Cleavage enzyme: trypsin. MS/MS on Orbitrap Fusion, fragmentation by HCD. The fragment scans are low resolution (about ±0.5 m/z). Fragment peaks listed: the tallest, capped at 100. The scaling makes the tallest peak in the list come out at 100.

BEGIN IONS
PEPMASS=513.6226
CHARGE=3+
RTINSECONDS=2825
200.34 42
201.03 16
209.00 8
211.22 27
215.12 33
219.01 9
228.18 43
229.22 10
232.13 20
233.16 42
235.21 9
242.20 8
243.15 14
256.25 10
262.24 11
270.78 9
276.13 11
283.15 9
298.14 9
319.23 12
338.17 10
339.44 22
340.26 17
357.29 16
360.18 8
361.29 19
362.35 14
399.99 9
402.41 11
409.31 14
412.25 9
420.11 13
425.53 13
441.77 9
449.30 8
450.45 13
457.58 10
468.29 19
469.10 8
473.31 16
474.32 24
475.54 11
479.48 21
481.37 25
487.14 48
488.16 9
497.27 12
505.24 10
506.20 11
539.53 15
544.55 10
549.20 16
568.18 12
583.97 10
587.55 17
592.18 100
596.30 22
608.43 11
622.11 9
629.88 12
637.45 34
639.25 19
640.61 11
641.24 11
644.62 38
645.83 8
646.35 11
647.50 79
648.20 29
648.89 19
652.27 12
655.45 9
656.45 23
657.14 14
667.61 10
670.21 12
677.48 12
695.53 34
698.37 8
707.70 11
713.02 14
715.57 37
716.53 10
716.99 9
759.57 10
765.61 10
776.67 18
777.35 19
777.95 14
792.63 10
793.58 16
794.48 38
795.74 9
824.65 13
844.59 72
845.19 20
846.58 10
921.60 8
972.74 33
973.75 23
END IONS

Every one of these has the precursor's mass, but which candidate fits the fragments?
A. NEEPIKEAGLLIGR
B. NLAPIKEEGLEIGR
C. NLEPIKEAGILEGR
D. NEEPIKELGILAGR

The answer is NLEPIKEAGILEGR, option C.

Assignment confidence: very strong, 99%
Assigned peaks:
* 200.34 = a2
* 228.18 = b2
* 232.13 = y2
* 357.29 = b3
* 361.29 = y3
* 474.32 = y4
* 487.14 = y9(2+)
* 587.55 = y5
* 592.18 = y11(2+)
* 644.62 = y6
* 656.45 = y12(2+)
* 695.53 = b6
* 713.02 = y13(2+)
* 715.57 = y7
* 716.53 = y7 isotope
* 824.65 = b7
* 844.59 = y8
* 972.74 = y9
* 973.75 = y9 isotope